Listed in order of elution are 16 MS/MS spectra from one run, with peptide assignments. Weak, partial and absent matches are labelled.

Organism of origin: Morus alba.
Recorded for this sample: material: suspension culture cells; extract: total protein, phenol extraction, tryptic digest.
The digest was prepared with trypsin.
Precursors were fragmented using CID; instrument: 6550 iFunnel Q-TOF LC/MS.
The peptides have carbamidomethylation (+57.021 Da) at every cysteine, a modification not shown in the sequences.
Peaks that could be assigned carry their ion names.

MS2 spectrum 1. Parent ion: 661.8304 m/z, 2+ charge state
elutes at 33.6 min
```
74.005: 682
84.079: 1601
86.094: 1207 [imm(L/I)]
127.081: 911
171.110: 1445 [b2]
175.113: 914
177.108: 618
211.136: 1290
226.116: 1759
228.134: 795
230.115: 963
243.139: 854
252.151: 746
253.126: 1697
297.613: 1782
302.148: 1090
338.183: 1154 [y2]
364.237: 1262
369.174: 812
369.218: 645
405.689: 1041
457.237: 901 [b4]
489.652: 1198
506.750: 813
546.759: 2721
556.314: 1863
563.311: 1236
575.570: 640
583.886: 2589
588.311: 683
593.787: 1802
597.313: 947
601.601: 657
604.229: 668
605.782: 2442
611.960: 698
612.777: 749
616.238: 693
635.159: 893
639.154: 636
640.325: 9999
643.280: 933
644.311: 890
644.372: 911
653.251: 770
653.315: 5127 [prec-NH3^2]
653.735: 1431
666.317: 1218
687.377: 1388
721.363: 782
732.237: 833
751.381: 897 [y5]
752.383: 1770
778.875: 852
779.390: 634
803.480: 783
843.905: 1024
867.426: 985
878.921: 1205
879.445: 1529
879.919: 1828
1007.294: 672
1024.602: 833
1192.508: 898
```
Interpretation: LGDK(carb)DYHLYR
How sure: speculative, 25%

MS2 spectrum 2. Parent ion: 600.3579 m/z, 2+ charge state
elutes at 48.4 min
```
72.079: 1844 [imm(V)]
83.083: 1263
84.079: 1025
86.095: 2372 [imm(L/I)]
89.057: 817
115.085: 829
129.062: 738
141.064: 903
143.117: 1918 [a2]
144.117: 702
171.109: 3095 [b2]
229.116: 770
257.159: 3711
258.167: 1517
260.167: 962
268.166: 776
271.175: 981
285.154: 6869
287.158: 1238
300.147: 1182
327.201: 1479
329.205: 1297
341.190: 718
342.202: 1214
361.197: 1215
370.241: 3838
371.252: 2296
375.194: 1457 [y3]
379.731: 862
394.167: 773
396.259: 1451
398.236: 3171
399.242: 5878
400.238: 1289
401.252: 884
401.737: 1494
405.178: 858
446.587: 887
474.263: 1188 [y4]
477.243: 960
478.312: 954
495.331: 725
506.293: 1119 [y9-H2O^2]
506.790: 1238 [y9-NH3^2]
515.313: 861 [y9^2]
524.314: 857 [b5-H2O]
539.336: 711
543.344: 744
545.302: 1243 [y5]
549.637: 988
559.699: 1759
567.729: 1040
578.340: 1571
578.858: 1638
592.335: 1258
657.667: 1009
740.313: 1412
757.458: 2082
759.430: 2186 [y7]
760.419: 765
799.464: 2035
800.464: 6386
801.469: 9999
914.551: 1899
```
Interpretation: GIVK(carb)TLAVEAR
How sure: tentative, 40%

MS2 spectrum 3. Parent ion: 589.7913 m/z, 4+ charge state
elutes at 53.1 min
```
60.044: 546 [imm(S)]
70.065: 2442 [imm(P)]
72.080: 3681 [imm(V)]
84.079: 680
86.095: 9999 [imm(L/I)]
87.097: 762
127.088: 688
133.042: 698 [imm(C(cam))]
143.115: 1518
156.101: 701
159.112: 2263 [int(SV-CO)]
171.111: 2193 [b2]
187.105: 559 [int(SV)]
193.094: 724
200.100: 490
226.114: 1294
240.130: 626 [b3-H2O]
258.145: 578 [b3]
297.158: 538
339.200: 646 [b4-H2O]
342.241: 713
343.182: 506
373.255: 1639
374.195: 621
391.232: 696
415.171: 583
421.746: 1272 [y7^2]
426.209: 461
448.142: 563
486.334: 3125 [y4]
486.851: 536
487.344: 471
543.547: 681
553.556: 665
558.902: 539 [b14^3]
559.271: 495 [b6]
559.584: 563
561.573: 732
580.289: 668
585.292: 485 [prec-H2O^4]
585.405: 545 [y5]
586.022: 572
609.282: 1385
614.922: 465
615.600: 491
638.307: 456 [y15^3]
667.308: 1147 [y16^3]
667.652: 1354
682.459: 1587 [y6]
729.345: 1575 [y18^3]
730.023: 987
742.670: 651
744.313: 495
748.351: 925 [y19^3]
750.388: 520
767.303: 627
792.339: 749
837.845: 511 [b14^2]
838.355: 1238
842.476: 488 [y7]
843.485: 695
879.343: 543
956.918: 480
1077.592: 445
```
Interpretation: LGSVSDYCVHHCVCPVVVVR(me)
How sure: tentative, 60%

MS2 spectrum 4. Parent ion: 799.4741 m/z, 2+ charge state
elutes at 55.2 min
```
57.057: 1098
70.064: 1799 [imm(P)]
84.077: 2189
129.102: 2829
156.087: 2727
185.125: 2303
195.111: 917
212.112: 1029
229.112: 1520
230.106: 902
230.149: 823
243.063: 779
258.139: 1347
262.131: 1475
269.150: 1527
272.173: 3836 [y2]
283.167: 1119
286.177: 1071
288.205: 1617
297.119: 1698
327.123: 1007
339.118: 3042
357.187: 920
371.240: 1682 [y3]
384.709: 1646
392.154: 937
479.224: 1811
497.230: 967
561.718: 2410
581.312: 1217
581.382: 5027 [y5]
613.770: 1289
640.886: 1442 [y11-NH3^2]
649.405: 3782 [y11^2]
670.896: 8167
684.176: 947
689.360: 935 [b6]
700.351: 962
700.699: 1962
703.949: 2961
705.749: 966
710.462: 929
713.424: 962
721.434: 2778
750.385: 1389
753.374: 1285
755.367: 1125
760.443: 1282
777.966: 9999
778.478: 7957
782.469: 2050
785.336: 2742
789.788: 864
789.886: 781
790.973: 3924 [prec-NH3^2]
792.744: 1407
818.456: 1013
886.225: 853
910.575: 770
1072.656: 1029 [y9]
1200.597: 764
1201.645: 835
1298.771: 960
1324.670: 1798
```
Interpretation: (carb)-GVTPKYSLKPLVPR
How sure: speculative, 15%
Not ruled out: GVTPK(carb)YSLKPLVPR (speculative, 10%)

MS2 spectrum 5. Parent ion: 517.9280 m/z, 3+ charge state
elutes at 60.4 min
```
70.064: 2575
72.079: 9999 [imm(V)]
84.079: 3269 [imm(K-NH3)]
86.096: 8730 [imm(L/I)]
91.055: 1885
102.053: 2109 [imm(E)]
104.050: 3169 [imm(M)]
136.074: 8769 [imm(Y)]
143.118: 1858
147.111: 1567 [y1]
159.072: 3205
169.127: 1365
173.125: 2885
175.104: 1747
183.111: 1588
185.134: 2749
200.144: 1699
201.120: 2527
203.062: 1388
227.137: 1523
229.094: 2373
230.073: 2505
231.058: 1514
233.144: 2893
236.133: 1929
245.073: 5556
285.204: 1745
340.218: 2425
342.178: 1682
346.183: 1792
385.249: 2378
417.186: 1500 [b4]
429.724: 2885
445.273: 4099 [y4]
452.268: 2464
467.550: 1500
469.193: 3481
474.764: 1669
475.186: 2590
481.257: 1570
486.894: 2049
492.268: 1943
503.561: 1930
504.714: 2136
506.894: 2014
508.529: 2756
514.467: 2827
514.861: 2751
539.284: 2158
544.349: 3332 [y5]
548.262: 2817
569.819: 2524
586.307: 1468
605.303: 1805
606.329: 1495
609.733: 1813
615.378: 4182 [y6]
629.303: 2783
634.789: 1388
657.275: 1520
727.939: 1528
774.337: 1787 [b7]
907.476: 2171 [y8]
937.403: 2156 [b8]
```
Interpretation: MVDAIDEYAVGQLK
How sure: firm, 99%
Mods: none
Error: -1.8 ppm
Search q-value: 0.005
Order not shown by the fragments: M1-A4, I5-D6, G11-L13

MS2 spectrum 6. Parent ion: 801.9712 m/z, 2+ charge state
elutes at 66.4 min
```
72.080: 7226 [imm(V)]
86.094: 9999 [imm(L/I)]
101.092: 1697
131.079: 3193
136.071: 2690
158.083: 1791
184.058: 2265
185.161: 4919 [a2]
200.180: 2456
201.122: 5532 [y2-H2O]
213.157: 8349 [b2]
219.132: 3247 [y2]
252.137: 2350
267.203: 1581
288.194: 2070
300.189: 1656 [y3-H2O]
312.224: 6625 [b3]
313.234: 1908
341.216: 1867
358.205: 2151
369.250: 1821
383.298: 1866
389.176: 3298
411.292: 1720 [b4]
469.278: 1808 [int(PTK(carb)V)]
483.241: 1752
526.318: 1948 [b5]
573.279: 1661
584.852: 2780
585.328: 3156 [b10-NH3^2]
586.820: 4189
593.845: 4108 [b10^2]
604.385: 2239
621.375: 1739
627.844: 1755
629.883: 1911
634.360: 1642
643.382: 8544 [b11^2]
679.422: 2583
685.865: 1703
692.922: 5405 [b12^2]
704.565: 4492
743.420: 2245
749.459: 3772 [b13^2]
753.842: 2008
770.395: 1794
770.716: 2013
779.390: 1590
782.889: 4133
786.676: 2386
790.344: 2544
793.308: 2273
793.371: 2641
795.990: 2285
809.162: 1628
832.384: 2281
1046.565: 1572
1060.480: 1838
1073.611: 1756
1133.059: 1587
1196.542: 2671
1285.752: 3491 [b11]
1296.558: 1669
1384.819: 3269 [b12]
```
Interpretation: VIVVDYKPTK(carb)VVLS
How sure: good, 90%
Mods: carbamylation on K10
Error: -7.1 ppm
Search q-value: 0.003
Source protein: Stress-response A/B barrel domain-containing protein (L484_026152, W9RGC5)
Order not shown by the fragments: V1-I2, Y6-K10

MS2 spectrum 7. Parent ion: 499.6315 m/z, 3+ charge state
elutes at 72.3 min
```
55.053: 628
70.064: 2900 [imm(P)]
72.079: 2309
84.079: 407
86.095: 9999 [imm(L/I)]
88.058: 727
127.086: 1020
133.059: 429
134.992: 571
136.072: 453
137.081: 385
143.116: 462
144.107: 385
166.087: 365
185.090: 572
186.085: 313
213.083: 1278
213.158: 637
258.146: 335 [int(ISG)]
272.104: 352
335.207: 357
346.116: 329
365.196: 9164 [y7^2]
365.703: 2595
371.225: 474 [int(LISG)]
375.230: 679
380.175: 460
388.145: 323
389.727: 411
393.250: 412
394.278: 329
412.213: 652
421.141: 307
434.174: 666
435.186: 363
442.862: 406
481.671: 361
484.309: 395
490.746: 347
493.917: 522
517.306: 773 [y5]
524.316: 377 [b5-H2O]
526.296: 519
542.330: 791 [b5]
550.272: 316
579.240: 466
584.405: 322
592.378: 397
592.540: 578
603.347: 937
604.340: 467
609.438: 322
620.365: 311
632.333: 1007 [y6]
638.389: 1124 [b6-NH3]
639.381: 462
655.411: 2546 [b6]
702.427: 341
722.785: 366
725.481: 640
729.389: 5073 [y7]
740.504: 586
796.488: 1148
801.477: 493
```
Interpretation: K(carb)LISGLIPDAGTIR
How sure: tentative, 40%

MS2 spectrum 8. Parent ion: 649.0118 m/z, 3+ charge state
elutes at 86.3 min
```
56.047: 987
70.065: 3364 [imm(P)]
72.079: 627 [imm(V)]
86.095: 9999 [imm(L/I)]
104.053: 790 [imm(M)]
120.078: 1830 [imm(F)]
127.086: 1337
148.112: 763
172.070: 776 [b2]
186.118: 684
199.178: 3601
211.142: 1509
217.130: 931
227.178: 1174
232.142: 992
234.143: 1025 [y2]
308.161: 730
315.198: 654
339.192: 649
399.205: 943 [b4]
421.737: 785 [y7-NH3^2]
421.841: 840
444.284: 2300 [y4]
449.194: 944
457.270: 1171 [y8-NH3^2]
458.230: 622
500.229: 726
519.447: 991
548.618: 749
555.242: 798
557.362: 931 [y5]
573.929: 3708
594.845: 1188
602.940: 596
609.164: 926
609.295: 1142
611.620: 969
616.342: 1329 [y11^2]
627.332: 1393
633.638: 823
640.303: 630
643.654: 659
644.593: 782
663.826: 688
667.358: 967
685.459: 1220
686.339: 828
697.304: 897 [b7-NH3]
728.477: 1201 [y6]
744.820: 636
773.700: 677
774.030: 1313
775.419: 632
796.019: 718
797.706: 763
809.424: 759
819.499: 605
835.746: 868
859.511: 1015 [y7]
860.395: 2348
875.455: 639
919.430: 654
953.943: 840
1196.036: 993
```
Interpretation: GNINVDTPFGAMK(carb)LPISK
How sure: speculative, 35%

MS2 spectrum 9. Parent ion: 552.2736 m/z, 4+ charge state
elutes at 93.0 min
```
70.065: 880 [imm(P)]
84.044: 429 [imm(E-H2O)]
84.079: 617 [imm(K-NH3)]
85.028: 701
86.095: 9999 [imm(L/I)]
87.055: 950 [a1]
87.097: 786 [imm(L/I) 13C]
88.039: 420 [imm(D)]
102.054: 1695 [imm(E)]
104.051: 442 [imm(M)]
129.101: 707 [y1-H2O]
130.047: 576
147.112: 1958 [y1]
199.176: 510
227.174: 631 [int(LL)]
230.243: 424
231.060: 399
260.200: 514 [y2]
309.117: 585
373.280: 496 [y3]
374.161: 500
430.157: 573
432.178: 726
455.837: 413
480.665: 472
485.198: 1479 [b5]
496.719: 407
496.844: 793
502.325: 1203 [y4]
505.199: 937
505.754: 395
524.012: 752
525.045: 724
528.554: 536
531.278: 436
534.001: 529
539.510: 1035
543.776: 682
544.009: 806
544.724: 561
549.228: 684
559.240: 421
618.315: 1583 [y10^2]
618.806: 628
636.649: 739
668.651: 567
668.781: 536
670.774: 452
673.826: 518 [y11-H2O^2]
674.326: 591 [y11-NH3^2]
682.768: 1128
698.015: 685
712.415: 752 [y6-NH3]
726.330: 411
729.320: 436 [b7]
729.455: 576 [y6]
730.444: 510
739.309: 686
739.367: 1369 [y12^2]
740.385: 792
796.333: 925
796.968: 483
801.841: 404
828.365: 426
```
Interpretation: NPSADMLLEPEELNLELIK + a potassium ion in place of a proton (+37.956 Da) (site open)
How sure: tentative, 40%

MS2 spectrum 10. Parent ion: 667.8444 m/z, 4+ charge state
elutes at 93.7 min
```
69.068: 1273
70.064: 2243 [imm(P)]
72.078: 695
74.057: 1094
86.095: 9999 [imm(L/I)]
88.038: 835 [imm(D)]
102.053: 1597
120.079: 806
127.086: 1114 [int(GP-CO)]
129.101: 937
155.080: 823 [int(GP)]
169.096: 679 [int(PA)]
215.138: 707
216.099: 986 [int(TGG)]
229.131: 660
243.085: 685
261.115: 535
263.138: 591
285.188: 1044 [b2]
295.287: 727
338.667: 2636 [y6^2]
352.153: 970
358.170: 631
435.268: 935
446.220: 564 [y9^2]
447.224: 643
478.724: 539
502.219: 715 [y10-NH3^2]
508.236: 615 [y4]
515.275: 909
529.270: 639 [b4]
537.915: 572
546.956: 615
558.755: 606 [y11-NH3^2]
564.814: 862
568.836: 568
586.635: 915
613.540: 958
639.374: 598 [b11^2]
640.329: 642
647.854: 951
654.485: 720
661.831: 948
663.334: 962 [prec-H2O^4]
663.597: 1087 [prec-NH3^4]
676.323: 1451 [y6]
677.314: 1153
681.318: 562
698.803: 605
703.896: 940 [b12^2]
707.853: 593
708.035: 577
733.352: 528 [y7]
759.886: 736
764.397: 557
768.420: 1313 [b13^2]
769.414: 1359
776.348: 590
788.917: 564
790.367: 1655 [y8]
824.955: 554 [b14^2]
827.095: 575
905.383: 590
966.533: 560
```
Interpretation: IK(carb)EDPSLKPILEEIETGGPAAMMR
How sure: speculative, 20%
Not ruled out: (carb)-IKEDPSLKPILEEIETGGPAAMMR (speculative, 15%)

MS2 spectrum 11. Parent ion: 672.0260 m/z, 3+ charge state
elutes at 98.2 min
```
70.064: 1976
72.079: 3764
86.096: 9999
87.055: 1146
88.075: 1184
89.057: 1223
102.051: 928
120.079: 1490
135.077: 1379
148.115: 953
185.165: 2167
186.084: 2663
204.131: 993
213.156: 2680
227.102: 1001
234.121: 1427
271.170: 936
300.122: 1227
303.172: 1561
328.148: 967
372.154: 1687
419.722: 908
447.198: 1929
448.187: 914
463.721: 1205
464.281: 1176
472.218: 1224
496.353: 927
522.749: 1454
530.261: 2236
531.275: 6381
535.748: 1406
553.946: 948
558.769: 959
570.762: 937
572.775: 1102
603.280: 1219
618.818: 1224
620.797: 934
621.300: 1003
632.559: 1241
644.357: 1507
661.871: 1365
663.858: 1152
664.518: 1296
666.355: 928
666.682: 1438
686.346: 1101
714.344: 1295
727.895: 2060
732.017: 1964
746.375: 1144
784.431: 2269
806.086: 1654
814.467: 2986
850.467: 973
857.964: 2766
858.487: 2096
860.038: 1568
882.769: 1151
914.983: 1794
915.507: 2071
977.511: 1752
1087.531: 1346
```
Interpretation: none found

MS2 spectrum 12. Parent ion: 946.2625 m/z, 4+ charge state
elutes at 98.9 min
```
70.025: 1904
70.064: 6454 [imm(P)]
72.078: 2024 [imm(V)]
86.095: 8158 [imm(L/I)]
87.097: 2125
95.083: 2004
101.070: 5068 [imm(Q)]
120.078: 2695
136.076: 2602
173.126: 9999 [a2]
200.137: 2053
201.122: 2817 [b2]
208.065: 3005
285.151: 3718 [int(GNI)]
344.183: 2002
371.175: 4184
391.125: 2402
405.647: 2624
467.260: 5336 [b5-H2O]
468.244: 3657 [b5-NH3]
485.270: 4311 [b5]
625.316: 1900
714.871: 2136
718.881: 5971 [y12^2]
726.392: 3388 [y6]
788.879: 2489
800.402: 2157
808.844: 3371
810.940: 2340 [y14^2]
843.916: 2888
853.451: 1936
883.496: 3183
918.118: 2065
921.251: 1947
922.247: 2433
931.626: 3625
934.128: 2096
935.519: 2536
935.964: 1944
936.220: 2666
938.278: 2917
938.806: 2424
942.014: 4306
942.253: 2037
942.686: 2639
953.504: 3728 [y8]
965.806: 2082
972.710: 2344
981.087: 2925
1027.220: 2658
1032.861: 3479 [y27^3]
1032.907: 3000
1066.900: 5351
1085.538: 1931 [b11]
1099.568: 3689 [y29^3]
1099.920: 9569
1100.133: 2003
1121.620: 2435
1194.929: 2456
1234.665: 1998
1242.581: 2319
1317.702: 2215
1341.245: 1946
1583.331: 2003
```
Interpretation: TVGNIVTGDDLQTQVIIQHQALPCLLNLLNTNHK with an M+1 precursor
How sure: tentative, 50%

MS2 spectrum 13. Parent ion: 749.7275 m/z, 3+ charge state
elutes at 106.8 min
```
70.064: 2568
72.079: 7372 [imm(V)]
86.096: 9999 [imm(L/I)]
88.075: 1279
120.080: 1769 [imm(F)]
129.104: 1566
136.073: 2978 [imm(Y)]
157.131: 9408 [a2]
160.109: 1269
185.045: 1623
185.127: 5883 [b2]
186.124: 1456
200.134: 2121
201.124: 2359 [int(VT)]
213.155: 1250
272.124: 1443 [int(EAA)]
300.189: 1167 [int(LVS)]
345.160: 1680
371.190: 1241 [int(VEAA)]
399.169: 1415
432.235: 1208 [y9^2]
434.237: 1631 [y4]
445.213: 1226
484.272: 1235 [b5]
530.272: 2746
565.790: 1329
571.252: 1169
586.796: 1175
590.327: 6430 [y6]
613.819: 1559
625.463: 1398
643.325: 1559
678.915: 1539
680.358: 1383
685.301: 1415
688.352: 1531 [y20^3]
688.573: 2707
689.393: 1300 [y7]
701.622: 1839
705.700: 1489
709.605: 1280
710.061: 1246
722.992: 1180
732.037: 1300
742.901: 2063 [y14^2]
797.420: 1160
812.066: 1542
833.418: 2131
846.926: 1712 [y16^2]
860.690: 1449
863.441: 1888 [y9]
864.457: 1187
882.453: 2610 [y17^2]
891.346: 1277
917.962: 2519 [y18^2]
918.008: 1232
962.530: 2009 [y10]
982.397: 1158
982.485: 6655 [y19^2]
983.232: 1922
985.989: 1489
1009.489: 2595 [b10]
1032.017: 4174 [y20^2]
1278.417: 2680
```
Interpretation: AIVEAAEGFVYLVSSVGVTGTR plus a sodium ion in place of a proton (+21.982 Da), site not determined
How sure: good, 90%
Source protein: Indole-3-glycerol phosphate lyase (L484_012558, W9QCL1)

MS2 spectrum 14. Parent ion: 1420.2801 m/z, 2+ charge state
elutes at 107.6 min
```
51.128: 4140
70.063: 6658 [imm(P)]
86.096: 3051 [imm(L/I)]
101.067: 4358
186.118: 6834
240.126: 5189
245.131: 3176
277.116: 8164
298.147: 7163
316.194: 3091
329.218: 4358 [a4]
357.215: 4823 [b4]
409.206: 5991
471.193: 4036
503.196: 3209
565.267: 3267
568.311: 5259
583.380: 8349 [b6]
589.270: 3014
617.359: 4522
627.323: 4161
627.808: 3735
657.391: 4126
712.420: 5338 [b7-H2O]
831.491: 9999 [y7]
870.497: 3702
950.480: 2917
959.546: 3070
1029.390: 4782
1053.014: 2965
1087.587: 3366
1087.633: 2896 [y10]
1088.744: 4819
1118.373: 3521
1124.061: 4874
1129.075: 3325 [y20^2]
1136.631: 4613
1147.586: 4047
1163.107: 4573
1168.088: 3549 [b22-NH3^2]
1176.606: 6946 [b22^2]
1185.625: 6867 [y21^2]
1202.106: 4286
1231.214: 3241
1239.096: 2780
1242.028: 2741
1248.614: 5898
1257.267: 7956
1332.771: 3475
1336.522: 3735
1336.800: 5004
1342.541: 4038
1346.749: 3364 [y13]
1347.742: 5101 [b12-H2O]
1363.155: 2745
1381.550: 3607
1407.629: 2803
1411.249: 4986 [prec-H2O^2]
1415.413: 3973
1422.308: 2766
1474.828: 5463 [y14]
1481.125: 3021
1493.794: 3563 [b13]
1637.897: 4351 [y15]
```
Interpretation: LSGVILFEETLYQSTAAGKPFVEVLK
How sure: good, 90%
Mods: none
Error: +1.3 ppm
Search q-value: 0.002
Order not shown by the fragments: L1-V4, F7-L11, S14-A16, A17-K19, P20-V22, E23-K26

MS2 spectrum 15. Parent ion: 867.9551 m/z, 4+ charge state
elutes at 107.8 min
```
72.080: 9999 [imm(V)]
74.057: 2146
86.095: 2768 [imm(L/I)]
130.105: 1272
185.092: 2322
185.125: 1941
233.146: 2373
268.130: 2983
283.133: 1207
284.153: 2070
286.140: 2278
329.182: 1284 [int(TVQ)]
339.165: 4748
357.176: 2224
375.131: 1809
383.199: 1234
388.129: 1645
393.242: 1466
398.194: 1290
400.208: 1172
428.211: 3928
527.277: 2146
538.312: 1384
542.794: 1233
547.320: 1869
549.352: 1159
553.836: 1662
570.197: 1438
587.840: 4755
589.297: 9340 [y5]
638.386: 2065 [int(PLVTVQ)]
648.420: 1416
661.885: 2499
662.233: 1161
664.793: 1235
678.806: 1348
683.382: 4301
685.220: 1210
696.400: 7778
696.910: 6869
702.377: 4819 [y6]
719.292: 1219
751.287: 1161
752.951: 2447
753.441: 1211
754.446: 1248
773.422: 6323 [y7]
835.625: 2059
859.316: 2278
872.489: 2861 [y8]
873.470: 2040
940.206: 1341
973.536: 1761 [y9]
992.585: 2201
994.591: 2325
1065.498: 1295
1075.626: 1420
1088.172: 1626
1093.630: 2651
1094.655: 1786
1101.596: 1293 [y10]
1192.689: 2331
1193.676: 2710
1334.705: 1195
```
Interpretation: AATAAVRPLVTVQALEGD(me)MATDTAQTVALPDVMK
How sure: speculative, 10%
Not ruled out: AATAAVRPLVTVQALEGDMATD(me)TAQTVALPDVMK (speculative, 10%); AATAAVRPLVTVQALE(me)GDMATDTAQTVALPDVMK (speculative, 5%); AATAAVR(me)PLVTVQALEGDMATDTAQTVALPDVMK (speculative, 5%)

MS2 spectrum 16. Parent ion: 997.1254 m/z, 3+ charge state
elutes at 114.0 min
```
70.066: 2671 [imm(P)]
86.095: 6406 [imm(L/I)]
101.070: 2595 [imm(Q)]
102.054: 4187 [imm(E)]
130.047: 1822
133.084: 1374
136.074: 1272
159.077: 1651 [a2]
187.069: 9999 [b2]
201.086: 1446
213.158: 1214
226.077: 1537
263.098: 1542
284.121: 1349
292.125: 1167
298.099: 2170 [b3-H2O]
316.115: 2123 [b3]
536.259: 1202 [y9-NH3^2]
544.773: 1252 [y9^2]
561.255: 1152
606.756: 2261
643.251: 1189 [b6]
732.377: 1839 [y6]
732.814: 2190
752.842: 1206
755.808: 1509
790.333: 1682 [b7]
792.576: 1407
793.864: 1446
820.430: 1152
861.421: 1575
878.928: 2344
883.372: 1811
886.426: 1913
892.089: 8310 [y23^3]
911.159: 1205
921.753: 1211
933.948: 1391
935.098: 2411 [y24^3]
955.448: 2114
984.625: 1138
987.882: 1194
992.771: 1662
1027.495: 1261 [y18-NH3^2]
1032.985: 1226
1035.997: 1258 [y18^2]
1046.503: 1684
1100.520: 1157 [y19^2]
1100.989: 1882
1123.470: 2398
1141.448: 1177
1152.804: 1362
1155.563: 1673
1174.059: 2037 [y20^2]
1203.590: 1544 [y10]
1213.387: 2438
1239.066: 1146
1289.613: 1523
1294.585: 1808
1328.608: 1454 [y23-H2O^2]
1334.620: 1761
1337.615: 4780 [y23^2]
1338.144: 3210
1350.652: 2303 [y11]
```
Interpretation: DAEPTEFEESVAQAIFDLENTNQELK, carrying a sodium ion in place of a proton (+21.982 Da) at an undetermined site
How sure: tentative, 40%